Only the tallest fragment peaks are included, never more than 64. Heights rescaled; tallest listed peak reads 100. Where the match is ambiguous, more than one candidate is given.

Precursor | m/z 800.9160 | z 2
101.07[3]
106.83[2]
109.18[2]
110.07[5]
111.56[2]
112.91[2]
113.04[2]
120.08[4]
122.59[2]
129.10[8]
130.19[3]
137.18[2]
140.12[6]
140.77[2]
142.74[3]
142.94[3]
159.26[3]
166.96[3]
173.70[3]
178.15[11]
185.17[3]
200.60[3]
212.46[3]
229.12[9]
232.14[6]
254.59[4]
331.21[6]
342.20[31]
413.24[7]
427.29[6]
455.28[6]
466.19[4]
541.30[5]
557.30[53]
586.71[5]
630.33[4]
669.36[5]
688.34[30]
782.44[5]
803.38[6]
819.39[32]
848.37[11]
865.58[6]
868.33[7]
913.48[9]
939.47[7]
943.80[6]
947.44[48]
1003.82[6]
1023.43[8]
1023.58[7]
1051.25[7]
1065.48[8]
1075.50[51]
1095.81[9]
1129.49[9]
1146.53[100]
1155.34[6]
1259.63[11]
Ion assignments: 101.07 -> immonium Q | 229.12 -> b2+ | 232.14 -> y2+ | 331.21 -> y3+ | 342.20 -> b3+ | 413.24 -> int DLIA | 427.29 -> a4+ | 455.28 -> b4+ | 557.30 -> y5+ | 688.34 -> y6+ | 782.44 -> b7+ | 819.39 -> y7+ | 913.48 -> b8+ | 947.44 -> y8+ | 1075.50 -> y9+ | 1146.53 -> y10+ | 1259.63 -> y11+
First choice: LDLIAQQMMPEVRG [firm]
Modified residues: none | Formula: C68H117N19O21S2 | Precursor error: +3.8 ppm | Explained intensity: 67% | Source protein: V-type proton ATPase subunit E 1 (ATP6V1E1, P11019) | Organism: Bos taurus | Neutral mass: 1599.817 Da

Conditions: The sample is from Bos taurus. Cell lysis, BoLA-I depletion then BoLA-DR immunoaffinity capture (ILA-21), acid elution, RP-HPLC fractionation with odd/even pooling; nanoLC-MS/MS on PepMap C18, HCD top20 on Orbitrap Fusion Lumos or Q Exactive HF-X. Digestion enzyme: none used.